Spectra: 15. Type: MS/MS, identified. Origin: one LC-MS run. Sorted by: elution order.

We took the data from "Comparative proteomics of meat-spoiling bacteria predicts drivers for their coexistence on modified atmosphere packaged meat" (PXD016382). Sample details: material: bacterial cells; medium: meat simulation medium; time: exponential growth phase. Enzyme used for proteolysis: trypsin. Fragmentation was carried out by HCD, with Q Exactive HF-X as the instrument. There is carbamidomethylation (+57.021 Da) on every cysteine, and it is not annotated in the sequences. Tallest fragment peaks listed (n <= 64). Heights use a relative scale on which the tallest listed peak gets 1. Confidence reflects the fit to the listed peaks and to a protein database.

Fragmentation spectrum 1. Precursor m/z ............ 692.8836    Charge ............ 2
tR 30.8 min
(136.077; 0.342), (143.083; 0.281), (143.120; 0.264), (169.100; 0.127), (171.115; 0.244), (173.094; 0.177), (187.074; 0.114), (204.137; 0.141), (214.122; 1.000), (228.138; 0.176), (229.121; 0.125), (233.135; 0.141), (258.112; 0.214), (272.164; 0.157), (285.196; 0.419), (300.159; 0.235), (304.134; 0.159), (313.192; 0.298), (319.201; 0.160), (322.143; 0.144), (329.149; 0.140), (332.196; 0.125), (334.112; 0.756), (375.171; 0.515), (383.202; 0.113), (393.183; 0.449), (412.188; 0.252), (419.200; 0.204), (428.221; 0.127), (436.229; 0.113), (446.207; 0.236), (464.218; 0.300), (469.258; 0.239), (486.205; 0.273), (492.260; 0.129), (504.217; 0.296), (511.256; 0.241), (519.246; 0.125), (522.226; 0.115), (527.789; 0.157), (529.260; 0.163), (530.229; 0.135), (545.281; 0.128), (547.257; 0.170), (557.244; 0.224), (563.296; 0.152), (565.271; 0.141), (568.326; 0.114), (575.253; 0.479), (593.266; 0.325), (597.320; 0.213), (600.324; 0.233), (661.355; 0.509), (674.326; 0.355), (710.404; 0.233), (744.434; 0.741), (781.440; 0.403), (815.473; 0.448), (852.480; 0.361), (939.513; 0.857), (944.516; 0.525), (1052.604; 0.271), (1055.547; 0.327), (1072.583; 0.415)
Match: AAAVQEAPQTVATK
Chance of being right: 0.99
Alternatives: none close
Organism: Carnobacterium maltaromaticum; Residues the ladder does not order: P8-V11, A12-K14
Fragment assignments: 214.122: b3, 744.434: y7, 944.516: y9, 815.473: y8, 285.196: a4, 1072.583: y10, 1055.547: y10-17, 313.192: b4, 143.083: b2, 319.201: y3, 272.164: int(TVA), 527.789: y10-18(2+), 329.149: int(QEA), 428.221: int(AVQE)
Likely interfering peptide: GEM(ox)ISAAIQHQGK (2+), giving 187.074: b2, 204.137: y2, 332.196: y3, 334.112: b3, 469.258: y4, 597.320: y5, 710.404: y6, 781.440: y7, 852.480: y8, 939.513: y9, 1052.604: y10

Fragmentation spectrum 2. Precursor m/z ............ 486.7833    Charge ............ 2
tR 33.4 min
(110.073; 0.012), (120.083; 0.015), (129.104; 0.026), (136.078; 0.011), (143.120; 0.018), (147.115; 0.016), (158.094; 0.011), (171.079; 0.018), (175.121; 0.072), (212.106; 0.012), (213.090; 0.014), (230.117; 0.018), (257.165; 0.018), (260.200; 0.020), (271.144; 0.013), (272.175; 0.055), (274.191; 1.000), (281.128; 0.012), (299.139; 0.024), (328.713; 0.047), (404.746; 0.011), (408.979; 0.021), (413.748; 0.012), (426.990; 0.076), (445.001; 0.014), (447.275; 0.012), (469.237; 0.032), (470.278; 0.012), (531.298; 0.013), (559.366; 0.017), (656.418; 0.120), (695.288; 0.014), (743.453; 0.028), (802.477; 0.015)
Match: AGTSPATVIR
Chance of being right: 0.90
Alternatives: none close
Organism: Carnobacterium maltaromaticum; Residues the ladder does not order: A1-T3, A6-I9
Fragment assignments: 656.418: y6, 175.121: y1, 328.713: y6(2+), 743.453: y7, 299.139: b4-18, 230.117: b3, 559.366: y5, 212.106: b3-18, 413.748: y8-18(2+), 158.094: y1-17

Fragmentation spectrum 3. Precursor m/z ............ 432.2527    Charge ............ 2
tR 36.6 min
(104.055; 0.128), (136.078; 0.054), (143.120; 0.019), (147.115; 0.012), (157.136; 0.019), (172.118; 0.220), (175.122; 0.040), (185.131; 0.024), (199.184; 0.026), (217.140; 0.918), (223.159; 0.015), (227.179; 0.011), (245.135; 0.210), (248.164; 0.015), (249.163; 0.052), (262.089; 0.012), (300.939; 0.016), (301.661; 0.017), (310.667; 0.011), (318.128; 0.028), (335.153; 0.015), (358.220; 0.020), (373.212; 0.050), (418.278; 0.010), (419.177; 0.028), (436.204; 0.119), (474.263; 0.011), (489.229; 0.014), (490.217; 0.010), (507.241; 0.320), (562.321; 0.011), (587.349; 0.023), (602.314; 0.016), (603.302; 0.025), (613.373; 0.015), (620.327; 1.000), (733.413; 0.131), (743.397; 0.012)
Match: YIITPEK
Chance of being right: 0.90
Alternatives: none close
Organism: Carnobacterium maltaromaticum; Residues the ladder does not order: Y1-I2, P5-E6
Fragment assignments: 136.078: imm(Y), 249.163: a2, 373.212: y3, 587.349: y5, 147.115: y1, 474.263: y4

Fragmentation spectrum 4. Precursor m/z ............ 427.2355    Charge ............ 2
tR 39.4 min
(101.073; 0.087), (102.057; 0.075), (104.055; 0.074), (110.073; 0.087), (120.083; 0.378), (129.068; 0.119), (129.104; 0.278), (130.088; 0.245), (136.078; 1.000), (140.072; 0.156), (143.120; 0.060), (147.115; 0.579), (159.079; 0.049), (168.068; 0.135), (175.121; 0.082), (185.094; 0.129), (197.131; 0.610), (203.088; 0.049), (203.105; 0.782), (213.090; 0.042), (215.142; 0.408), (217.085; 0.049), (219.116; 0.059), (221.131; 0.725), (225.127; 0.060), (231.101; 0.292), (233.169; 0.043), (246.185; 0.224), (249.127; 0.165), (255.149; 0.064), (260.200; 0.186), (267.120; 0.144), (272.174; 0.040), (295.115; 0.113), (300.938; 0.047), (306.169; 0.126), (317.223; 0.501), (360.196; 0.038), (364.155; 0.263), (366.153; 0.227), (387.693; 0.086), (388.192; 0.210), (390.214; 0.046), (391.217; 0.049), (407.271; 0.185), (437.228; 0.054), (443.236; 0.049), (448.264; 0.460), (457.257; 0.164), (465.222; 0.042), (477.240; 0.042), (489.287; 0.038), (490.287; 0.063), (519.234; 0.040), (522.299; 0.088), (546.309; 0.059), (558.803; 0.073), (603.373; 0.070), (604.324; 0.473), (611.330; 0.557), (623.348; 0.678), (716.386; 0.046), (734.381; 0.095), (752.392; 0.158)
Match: EIYMAVK
Chance of being right: 0.99
Alternatives: none close
Residues the ladder does not order: E1-I2
Fragment assignments: 136.078: imm(Y), 147.115: y1, 611.330: y5, 317.223: y3, 448.264: y4, 215.142: a2, 129.104: y1-18, 130.088: y1-17, 366.153: int(YMA), 246.185: y2, 388.192: b3-18, 306.169: y5(2+), 102.057: a1, 104.055: imm(M), 225.127: b2-18, 465.222: int(YMAV), 519.234: b4-18
Likely interfering peptide: TETDFLK (2+), giving 231.101: b2, 260.200: y2, 407.271: y3, 522.299: y4, 623.348: y5, 752.392: y6

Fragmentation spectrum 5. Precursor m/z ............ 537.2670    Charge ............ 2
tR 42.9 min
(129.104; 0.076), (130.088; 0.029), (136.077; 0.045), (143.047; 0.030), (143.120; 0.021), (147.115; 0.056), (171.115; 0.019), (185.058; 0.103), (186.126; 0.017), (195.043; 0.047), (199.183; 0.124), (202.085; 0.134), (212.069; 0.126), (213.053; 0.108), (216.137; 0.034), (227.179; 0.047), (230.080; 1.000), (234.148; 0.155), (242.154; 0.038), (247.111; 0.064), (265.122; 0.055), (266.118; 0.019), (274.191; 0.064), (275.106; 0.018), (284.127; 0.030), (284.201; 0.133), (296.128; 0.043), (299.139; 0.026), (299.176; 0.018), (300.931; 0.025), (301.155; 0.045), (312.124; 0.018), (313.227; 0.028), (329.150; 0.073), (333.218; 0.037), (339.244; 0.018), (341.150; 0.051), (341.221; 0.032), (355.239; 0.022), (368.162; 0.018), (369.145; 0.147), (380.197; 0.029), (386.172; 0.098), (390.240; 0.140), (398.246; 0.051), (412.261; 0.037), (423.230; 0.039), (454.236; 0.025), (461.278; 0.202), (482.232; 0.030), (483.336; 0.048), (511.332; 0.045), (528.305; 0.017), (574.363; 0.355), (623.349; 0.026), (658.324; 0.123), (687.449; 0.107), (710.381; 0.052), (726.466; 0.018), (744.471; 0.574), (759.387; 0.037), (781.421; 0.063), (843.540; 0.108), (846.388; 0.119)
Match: EYASSIFEK
Chance of being right: 0.90
Alternatives: none close
Organism: Carnobacterium maltaromaticum; Residues the ladder does not order: E1-Y2, S5-I6, F7-E8
Fragment assignments: 129.104: y1-18, 781.421: y7, 147.115: y1, 265.122: a2, 710.381: y6, 136.077: imm(Y), 423.230: y3, 130.088: y1-17, 623.349: y5, 275.106: b2-18
Likely interfering peptide: DNVGIIAGVSK (2+), giving 230.080: b2, 234.148: y2, 329.150: b3, 333.218: y3, 386.172: b4, 390.240: y4, 461.278: y5, 574.363: y6, 687.449: y7, 744.471: y8, 843.540: y9

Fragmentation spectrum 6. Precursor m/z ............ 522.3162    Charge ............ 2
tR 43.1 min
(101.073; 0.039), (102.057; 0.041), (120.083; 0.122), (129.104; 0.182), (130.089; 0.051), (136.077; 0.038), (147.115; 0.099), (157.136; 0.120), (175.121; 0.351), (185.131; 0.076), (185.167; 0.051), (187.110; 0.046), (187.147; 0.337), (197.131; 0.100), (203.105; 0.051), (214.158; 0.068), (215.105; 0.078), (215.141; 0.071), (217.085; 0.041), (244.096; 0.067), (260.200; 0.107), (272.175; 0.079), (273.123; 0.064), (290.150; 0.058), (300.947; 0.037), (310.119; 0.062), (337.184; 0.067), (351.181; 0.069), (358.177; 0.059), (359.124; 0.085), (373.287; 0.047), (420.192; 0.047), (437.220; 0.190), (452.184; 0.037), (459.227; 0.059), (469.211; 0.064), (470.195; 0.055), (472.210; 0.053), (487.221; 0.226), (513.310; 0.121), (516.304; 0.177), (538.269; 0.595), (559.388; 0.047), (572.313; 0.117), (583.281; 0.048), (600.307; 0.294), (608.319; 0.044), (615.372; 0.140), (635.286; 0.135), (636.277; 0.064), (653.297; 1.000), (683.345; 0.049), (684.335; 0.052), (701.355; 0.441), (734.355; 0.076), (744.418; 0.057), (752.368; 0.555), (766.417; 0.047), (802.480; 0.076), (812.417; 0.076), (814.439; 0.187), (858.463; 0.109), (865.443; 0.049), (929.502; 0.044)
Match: QIDQSVLLK
Chance of being right: 0.90
Alternatives: none close
Organism: Carnobacterium maltaromaticum; Residues the ladder does not order: Q1-I2, D3-Q4, S5-V6
Fragment assignments: 129.104: y1-18, 513.310: precursor-18(2+), 260.200: y2, 147.115: y1, 802.480: y7, 214.158: a2, 130.089: y1-17, 373.287: y3, 559.388: y5, 766.417: b7-18, 101.073: a1
Likely interfering peptide: TIKNDEIVDTFDR (3+), giving 175.121: y1, 215.141: b2, 290.150: y2, 437.220: y3, 538.269: y4, 572.313: b5, 653.297: y5, 701.355: b6, 752.368: y6, 814.439: b7

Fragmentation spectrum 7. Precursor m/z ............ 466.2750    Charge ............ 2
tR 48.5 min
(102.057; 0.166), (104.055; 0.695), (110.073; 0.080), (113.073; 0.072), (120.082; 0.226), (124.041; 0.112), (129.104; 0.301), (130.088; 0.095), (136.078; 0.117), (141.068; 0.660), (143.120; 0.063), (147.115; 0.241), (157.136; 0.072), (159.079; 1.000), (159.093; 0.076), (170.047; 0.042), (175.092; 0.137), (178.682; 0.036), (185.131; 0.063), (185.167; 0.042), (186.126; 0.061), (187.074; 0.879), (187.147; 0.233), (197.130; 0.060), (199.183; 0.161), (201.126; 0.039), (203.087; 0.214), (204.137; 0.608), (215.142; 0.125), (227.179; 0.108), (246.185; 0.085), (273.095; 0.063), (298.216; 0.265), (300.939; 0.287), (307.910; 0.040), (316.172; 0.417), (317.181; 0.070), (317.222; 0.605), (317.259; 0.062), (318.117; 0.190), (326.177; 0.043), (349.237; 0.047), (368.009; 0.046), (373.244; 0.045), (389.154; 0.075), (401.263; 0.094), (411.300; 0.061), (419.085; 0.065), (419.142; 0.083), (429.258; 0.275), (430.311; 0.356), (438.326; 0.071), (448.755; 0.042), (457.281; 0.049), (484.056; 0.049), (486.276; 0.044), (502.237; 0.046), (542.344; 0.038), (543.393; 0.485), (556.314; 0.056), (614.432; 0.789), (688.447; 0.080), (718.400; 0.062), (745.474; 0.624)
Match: GEMALIIGK
Chance of being right: 0.99
Alternatives: none close
Organism: Carnobacterium maltaromaticum; Residues the ladder does not order: G1-E2
Fragment assignments: 159.079: a2, 187.074: b2, 614.432: y6, 104.055: imm(M), 745.474: y7, 204.137: y2, 317.222: y3, 543.393: y5, 316.172: int(MAL), 430.311: y4, 129.104: y1-18, 429.258: int(MALI), 298.216: int(ALI), 147.115: y1, 203.087: int(MA), 318.117: b3, 102.057: imm(E), 199.183: int(LI-28), 175.092: int(MA-28), 227.179: int(LI), 130.088: y1-17, 389.154: b4, 157.136: int(AL-28), 185.131: int(AL), 411.300: int(ALII), 186.126: y2-18, 502.237: b5, 373.244: y7(2+)

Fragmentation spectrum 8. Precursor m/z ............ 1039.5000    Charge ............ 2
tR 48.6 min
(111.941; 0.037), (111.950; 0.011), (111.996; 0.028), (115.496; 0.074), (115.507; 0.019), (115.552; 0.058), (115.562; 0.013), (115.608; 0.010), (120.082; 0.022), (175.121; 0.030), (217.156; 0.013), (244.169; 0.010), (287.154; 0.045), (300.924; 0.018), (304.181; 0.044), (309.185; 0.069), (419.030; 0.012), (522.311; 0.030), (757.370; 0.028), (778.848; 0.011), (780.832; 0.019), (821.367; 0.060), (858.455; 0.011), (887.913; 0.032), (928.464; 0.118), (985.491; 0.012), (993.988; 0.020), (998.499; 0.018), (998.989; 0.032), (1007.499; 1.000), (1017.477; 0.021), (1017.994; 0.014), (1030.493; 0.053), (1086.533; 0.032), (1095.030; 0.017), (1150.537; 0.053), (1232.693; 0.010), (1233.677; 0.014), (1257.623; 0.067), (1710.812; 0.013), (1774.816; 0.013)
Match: FRPM(ox)TGDTLDYNEFISR
Chance of being right: 0.90
Alternatives: none close
Organism: Carnobacterium maltaromaticum; Residues the ladder does not order: F1-R2, P3-D7, T8-D10, Y11-E13, F14-S16
Fragment assignments: 1007.499: precursor-64(2+), 928.464: y7, 1257.623: y10, 821.367: b7, 1030.493: precursor-18(2+), 1150.537: b10, 287.154: b2-17, 304.181: b2, 1086.533: b10-64, 887.913: y15(2+), 175.121: y1, 522.311: y4, 757.370: b7-64, 120.082: imm(F), 1710.812: y15-64, 1774.816: y15, 778.848: b13(2+)

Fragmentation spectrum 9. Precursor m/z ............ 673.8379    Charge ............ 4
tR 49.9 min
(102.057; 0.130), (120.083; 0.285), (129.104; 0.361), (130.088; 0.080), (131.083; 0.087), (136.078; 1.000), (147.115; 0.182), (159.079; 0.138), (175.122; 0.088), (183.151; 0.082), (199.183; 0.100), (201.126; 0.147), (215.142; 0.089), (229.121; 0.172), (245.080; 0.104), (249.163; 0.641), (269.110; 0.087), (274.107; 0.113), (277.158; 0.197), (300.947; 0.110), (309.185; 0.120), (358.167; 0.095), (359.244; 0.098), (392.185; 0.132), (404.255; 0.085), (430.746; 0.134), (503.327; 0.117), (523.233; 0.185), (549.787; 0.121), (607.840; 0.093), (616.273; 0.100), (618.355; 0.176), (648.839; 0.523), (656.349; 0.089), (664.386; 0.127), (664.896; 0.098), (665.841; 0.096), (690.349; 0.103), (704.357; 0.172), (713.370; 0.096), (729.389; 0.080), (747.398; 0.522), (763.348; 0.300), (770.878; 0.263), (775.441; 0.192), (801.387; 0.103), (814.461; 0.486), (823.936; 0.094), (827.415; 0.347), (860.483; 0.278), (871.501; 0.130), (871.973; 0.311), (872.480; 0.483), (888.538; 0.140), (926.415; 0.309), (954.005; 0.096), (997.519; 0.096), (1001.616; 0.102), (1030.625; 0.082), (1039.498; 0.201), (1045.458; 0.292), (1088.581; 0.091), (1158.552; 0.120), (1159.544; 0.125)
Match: KSNGDNFYILDEPTTGLHTDDIAR
Chance of being right: 0.99
Alternatives: none close
Organism: Carnobacterium maltaromaticum; Residues the ladder does not order: K1-N6, P13-T14, G16-L17, T19-D21, I22-A23
Fragment assignments: 136.078: imm(Y), 648.839: y12(2+), 827.415: y7, 926.415: b8, 763.348: b7, 120.083: imm(F), 770.878: y14(2+), 1039.498: b9, 704.357: y13-18(2+), 102.057: imm(E), 549.787: y10(2+), 1158.552: b21-18(2+), 690.349: y6, 616.273: b6, 359.244: y3, 713.370: y13(2+), 997.519: y9, 358.167: int(LDE), 175.122: y1

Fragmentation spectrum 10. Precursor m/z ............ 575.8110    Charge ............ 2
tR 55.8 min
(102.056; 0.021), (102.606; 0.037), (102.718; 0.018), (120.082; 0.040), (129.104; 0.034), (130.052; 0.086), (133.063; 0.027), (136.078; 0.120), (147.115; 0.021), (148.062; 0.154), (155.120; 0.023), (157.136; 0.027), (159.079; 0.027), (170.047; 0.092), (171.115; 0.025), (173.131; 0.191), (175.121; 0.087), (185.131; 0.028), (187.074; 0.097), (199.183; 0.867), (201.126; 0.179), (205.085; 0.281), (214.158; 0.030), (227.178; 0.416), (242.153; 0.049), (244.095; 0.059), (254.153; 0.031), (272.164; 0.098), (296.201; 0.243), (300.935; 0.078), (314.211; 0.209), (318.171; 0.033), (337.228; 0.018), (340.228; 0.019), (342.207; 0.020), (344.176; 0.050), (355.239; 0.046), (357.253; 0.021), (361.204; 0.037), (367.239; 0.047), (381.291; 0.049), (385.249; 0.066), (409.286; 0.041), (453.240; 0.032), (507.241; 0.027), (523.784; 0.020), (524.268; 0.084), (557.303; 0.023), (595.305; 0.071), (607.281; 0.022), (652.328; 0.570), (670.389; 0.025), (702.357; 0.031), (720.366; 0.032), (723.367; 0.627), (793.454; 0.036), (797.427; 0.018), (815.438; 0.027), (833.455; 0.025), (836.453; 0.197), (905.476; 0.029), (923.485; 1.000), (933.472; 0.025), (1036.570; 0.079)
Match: QIIIDSYIGE
Chance of being right: 0.90
Alternatives: none close
Residues the ladder does not order: Q1-I2, I4-S6
Fragment assignments: 205.085: y2, 148.062: y1, 136.078: imm(Y), 187.074: y2-18, 130.052: y1-18, 242.153: b2, 355.239: b3, 318.171: y3, 214.158: a2, 815.438: b7-18, 833.455: b7, 670.389: b6, 102.056: imm(E), 337.228: b3-18
Likely interfering peptide: LLSLAGAYWR (2+), giving 175.121: y1, 227.178: b2, 314.211: b3, 361.204: y2, 524.268: y3, 595.305: y4, 652.328: y5, 723.367: y6, 836.453: y7, 923.485: y8, 1036.570: y9

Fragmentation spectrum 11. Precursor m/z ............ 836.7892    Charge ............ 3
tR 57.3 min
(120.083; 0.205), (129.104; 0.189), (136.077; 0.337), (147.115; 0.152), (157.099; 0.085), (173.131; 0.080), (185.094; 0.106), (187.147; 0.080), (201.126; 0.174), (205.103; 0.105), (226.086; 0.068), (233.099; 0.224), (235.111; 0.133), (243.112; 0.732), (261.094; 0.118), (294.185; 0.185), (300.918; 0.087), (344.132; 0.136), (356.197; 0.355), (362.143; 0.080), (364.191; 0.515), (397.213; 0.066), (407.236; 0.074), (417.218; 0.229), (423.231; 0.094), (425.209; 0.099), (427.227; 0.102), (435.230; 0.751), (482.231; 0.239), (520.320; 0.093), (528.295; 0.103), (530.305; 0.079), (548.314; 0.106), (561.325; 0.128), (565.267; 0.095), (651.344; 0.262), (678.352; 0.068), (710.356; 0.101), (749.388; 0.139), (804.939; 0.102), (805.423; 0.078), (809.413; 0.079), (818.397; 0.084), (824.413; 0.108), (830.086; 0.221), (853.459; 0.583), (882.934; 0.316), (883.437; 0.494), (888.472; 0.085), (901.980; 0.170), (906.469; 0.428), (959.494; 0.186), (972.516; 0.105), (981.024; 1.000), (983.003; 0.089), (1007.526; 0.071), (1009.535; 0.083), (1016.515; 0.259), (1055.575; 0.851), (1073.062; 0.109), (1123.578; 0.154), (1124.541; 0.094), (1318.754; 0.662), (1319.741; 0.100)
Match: SLYAIPGTPPDLLDPPKGDAFAPR
Chance of being right: 0.90
Alternatives: none close
Organism: Carnobacterium maltaromaticum; Residues the ladder does not order: S1-L2, P6-T8, P10-D14, P15-D19, A20-R24
Fragment assignments: 981.024: y19(2+), 1055.575: y10, 435.230: b4, 853.459: y16(2+), 364.191: b3, 136.077: imm(Y), 651.344: int(PPDLLD), 417.218: b4-18, 120.083: imm(F), 201.126: b2, 235.111: int(YA), 561.325: y5, 548.314: b5, 972.516: y19-17(2+), 528.295: y10(2+), 804.939: y15(2+), 565.267: int(PGTPPD), 423.231: int(PPDL), 520.320: a5, 173.131: a2, 530.305: b5-18, 407.236: a4

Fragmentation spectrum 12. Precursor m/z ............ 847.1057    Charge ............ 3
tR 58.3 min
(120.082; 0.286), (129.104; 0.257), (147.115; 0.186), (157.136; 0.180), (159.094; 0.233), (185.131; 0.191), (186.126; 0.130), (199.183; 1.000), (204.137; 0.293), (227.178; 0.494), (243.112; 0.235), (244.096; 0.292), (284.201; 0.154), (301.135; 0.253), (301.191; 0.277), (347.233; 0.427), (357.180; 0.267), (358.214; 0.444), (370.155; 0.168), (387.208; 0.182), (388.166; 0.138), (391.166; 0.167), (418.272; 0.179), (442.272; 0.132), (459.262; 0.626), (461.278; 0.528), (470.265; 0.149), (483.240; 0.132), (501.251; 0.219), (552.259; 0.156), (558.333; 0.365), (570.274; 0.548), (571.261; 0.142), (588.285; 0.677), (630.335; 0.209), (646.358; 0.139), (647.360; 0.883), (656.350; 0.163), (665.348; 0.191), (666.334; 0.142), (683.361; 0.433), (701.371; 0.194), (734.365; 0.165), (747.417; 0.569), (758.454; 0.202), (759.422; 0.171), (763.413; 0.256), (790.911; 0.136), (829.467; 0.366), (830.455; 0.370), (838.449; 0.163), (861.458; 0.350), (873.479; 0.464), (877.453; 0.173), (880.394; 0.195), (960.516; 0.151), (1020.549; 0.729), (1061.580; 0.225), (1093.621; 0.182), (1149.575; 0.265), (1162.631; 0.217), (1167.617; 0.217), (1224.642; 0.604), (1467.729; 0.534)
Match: GKEIAM(ox)IFQDPMTSLNPTMTIGK
Chance of being right: 0.90
Alternatives: none close
Organism: Carnobacterium maltaromaticum; Residues the ladder does not order: G1-K2, E3-I7, F8-D10, P11-M12, S14-L15, P17-M19, T20-I21
Fragment assignments: 747.417: y7, 861.458: y8, 204.137: y2, 120.082: imm(F), 1149.575: b10, 129.104: y1-18, 1061.580: y10, 1162.631: y11, 147.115: y1, 418.272: y4, 759.422: b7, 186.126: b2
Likely interfering peptide: LLGGEGFFDTVVTGPGK (2+), giving 227.178: b2, 284.201: b3, 301.191: y3, 358.214: y4, 459.262: y5, 470.265: b5, 558.333: y6, 758.454: y8, 873.479: y9, 1020.549: y10, 1167.617: y11, 1224.642: y12, 1467.729: y15

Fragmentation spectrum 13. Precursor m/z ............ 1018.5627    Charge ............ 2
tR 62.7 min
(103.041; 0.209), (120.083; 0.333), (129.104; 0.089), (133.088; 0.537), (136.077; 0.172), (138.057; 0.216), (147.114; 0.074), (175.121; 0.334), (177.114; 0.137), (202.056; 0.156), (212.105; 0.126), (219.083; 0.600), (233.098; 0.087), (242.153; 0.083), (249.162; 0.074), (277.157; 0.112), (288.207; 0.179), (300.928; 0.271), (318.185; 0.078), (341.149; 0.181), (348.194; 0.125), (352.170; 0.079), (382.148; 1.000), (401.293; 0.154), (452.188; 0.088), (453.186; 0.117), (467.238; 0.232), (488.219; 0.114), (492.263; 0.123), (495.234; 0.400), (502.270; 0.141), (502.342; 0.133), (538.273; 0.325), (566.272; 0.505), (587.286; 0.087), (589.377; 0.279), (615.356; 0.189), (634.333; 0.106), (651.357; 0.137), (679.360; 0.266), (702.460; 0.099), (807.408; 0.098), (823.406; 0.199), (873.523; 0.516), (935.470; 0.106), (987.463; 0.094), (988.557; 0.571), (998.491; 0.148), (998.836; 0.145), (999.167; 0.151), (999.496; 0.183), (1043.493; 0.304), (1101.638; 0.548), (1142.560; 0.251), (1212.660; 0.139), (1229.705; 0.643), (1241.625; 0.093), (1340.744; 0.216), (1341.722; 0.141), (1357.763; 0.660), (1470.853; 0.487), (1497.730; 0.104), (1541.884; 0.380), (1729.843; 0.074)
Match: AM(ox)YLALQQLDGNLSTLIR
Chance of being right: 0.99
Alternatives: none close
Organism: Carnobacterium maltaromaticum; Residues the ladder does not order: A1-M2, G11-N12
Fragment assignments: 382.148: b3, 1357.763: y12, 1229.705: y11, 219.083: b2, 988.557: y9, 1101.638: y10, 873.523: y8, 566.272: b5, 1470.853: y13, 495.234: b4, 1541.884: y14, 175.121: y1, 538.273: a5, 589.377: y5, 679.360: b6, 467.238: a4, 1340.744: y12-17, 615.356: y11(2+), 288.207: y2, 136.077: imm(Y), 401.293: y3, 502.270: b5-64, 502.342: y4, 348.194: int(YLA), 277.157: int(YL), 935.470: b8, 702.460: y6, 242.153: int(LQ), 249.162: int(YL-28)

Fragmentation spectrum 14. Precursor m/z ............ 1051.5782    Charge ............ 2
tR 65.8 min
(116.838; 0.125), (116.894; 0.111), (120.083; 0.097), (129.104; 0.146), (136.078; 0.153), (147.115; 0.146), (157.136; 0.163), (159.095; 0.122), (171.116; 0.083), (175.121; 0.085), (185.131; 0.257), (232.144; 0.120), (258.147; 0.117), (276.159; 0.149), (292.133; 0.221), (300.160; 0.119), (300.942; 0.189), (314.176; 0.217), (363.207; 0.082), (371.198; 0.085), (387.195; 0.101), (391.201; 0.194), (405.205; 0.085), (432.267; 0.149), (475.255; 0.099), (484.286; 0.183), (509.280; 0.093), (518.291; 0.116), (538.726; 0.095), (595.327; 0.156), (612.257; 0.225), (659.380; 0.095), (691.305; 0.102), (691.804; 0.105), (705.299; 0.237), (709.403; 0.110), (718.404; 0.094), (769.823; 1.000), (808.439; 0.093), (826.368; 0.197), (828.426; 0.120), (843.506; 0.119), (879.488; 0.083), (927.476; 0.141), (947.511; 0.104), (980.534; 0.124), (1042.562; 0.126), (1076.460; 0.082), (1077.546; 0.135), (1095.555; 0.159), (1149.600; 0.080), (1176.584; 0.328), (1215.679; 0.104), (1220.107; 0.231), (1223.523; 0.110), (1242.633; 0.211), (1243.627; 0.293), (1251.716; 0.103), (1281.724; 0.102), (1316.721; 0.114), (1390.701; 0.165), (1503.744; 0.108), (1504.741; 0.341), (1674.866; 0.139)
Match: IGALANVVRDEITTMLEEK
Chance of being right: 0.90
Alternatives: none close
Organism: Carnobacterium maltaromaticum; Residues the ladder does not order: I1-G2, A3-I12, T13-M15
Fragment assignments: 276.159: y2, 129.104: y1-18, 147.115: y1, 1042.562: precursor-18(2+), 258.147: y2-18, 518.291: y4, 1251.716: b12, 387.195: y3-18, 718.404: b14-18(2+), 405.205: y3, 171.116: b2
Likely interfering peptide: GAYVISPQAGEKPAGILIATGSEVALAIEAQK (3+), giving 292.133: b3, 391.201: b4, 475.255: y4, 659.380: y6, 843.506: y8, 1215.679: y12, 1316.721: y13

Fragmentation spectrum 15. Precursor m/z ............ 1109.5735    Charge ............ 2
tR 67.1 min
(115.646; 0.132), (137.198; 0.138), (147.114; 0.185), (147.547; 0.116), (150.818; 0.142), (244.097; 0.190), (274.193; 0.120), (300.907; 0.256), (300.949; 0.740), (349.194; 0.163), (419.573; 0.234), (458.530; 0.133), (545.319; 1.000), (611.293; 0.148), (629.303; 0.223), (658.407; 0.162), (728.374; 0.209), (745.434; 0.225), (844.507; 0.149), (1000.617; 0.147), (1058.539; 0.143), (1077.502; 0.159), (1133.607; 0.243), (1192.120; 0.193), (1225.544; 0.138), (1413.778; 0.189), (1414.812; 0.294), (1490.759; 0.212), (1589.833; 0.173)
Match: MADPTIVEEVM(ox)AAVSIPVMAK
Chance of being right: 0.90
Alternatives: none close
Organism: Carnobacterium maltaromaticum; Residues the ladder does not order: M1-I6, E8-V10, M11-A13, P17-V18, M19-A20
Fragment assignments: 545.319: y5, 1133.607: y11, 745.434: y7, 629.303: b6, 1490.759: y14, 728.374: b7, 147.114: y1, 1589.833: y15, 349.194: y3, 658.407: y6, 844.507: y8, 611.293: b6-18